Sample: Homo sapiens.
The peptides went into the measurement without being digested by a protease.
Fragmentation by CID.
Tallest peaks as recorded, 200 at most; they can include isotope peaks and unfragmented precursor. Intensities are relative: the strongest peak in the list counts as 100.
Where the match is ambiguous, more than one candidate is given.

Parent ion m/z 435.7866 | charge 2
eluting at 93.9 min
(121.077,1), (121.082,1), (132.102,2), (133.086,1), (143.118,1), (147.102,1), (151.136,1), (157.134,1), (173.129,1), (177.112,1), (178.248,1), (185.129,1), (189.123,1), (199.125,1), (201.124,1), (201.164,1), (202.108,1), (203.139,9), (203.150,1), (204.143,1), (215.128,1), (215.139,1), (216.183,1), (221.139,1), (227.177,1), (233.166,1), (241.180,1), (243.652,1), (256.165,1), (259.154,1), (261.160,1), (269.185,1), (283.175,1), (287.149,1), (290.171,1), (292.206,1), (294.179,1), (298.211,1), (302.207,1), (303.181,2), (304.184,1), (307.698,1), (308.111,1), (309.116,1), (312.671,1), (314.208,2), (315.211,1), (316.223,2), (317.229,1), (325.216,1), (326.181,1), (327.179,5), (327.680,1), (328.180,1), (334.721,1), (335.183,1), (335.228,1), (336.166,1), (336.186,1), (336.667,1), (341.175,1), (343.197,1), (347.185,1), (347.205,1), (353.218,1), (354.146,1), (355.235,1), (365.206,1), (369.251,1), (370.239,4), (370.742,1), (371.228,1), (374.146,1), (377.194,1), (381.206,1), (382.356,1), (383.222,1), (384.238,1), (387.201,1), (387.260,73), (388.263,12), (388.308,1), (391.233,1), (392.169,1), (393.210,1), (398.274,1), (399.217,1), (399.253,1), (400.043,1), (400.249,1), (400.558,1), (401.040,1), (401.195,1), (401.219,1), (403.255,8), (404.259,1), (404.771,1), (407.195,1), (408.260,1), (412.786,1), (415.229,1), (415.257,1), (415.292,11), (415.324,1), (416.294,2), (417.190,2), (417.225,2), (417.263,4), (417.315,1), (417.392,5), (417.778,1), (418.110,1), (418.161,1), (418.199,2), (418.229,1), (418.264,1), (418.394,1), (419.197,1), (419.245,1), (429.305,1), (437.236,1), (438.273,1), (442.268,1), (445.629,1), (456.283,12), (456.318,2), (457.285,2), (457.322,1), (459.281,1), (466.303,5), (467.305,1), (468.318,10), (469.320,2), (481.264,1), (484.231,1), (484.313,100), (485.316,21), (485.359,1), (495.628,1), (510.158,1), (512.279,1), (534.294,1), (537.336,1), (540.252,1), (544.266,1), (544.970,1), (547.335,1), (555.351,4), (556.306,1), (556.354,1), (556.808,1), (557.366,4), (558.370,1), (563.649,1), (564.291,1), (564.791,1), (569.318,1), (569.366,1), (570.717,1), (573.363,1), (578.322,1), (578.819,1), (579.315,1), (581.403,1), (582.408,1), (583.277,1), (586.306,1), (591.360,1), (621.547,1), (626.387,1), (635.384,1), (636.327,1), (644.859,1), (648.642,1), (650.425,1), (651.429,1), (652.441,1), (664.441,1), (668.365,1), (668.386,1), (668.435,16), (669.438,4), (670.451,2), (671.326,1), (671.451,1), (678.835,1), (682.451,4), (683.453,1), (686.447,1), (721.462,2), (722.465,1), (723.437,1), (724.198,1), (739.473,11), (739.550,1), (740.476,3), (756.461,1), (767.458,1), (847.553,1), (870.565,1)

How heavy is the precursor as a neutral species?
It comes to 869.559 Da, via (m/z − 1.00728) × 2.

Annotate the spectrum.
132.102: y1
173.129: a2
185.129: y2-H2O
201.124: b2
203.139: y2
204.143: y2 13C
227.177: internal LI
256.165: internal AIA
298.211: y3-H2O
314.208: b3
315.211: b3 13C
316.223: y3
317.229: y3 13C
353.218: b4-H2O
355.235: internal IGIA
369.251: y4-H2O
371.228: b4
387.260: y4
388.263: y4 13C
456.318: a5
457.322: a5 13C
466.303: b5-H2O
467.305: b5-H2O 13C
484.313: b5
485.316: b5 13C
537.336: b6-H2O
555.351: b6
556.354: b6 13C
557.366: y6
558.370: y6 13C
650.425: b7-H2O
651.429: b7-H2O 13C
668.435: b7
669.438: b7 13C
670.451: y7
671.451: y7 13C
721.462: b8-H2O
722.465: b8-H2O 13C
739.473: b8
740.476: b8 13C
870.565: precursor

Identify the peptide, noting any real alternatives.
1) SLIGIAIAL (prob. 0.99)